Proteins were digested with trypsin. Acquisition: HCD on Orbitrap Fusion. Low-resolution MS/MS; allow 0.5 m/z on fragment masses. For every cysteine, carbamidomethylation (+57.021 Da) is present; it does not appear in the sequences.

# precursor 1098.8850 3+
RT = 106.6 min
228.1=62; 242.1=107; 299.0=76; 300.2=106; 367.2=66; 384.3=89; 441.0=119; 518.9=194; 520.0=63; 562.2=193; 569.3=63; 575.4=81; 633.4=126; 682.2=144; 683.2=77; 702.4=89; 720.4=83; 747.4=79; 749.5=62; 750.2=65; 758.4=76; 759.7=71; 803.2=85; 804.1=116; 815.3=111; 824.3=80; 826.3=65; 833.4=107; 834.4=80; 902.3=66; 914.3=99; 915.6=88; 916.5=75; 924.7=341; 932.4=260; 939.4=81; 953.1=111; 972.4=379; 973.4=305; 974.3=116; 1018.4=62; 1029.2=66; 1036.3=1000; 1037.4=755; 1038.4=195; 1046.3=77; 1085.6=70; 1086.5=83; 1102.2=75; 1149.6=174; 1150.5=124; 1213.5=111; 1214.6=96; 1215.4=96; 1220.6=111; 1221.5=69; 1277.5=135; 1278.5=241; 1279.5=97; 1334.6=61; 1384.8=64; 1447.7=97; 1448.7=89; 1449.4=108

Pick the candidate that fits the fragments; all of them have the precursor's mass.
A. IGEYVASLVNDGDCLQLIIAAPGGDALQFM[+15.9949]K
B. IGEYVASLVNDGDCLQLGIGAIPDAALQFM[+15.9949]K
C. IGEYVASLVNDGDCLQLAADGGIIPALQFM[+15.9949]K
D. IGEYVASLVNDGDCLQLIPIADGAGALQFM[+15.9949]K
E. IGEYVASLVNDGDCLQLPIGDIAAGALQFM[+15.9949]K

B; IGEYVASLVNDGDCLQLGIGAIPDAALQFM[+15.9949]K. Matched b and y ions per candidate: 15 for A, 19 for B, 11 for C, 12 for D and 11 for E.

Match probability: 99%
Fragment matches:
| m/z | ion |
|---|---|
| 300.2 | b3 |
| 441.0 | y3 |
| 518.9 | y9²⁺ |
| 562.2 | b5 |
| 569.3 | y4 |
| 575.4 | y10²⁺ |
| 633.4 | b6 |
| 682.2 | y5 |
| 683.2 | y5 iso1 |
| 702.4 | b7-H2O |
| 720.4 | b7 |
| 804.1 | b15²⁺ |
| 815.3 | b8-H2O |
| 824.3 | y7 |
| 833.4 | b8 |
| 914.3 | b9-H2O |
| 924.7 | b17²⁺ |
| 932.4 | b9 |
| 939.4 | y8 |
| 953.1 | b18²⁺ |
| 972.4 | y18-H2O²⁺ |
| 1036.3 | y9 |
| 1037.4 | y9 iso1 |
| 1149.6 | y10 |
| 1150.5 | y10 iso1 |
| 1220.6 | y11 |
| 1221.5 | y11 iso1 |
| 1277.5 | y12 |
| 1447.7 | y14 |
| 1448.7 | y14 iso1 |